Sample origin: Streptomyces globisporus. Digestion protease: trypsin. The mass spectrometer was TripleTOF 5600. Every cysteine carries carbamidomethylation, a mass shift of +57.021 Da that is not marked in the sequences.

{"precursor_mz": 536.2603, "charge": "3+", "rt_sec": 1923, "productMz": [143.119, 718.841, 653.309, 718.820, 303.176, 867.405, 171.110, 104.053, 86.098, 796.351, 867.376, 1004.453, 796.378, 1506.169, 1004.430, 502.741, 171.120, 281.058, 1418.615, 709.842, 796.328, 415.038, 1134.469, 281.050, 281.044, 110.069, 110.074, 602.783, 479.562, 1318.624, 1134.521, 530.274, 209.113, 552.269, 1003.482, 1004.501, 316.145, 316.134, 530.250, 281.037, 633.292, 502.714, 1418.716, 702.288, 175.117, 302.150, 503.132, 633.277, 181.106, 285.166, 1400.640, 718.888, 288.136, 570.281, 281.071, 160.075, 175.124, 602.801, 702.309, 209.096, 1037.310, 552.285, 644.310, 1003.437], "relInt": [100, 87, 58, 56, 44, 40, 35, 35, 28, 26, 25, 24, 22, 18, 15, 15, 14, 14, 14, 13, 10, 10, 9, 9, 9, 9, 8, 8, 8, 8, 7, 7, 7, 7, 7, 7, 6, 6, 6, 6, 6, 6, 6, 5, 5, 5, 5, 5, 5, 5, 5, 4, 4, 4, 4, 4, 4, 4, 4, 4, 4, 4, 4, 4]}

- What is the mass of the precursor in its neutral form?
  With 1.00728 as the proton mass, (m/z − 1.00728) × 3 = 1605.759 Da.

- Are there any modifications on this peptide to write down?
  The answer is no.

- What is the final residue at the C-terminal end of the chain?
  The residue is arginine (R).

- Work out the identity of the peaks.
  * 143.119 = a(2)
* 718.841 = y(12) 2+
* 653.309 = y(11) 2+
* 303.176 = y(2)
* 867.405 = y(7)
* 171.110 = b(2)
* 104.053 = Imm-M
* 86.098 = Imm-L/I
* 796.351 = y(6)
* 1004.453 = y(8)
* 1418.615 = y(12)-H2O
* 110.069 = Imm-H
* 602.783 = y(10) 2+
* 552.269 = y(9) 2+
* 530.250 = p-H2O 3+
* 633.292 = y(5)
* 175.117 = y(1)
* 302.150 = b(3)
* 285.166 = y(2)-H2O
* 644.310 = y(11)-H2O 2+

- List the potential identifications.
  {"GLMTTVHAYTNDQR": "99%"}

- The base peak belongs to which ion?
  The peak at m/z 143.119 comes from a(2), that is, the first 2 residues (GL), charge 1+, minus CO.

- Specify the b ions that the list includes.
  b2 and b3.

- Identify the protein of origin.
  NAD-dependent glyceraldehyde-3-phosphate dehydrogenase (EC) (SGL43_04840, A0ABN8VAE4), residues 174 to 187; it is shared, with other genes numbering 1.

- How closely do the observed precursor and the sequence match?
  By calculation the m/z is 536.2596, which means an error of +1.3 ppm.